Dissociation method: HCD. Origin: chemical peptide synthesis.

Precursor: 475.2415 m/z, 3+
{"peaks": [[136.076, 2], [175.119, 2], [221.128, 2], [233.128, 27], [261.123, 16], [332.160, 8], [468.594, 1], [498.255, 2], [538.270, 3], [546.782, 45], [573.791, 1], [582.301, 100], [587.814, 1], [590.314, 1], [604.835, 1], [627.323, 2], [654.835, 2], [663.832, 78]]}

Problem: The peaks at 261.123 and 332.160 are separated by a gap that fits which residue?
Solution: The match is alanine (A): gap 71.037, residue mass 71.037.

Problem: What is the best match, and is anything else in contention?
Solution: PYAPPRDFAAYR
P(correct): 99%

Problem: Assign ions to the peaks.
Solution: {"y1 +R": 175.119, "y5": 627.323, "y8++ +PRD": 498.255, "y9++ +P": 546.782, "y10++ +A": 582.301, "y11++ +Y": 663.832, "b2 +PY": 261.123, "b3 +A": 332.160, "y9-NH3++": 538.270, "y10-NH3++": 573.791, "a2": 233.128, "imm. Y": 136.076}

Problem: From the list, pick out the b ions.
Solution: b2 and b3.

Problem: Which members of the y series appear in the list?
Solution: y1, y5, y8, y9, y10 and y11.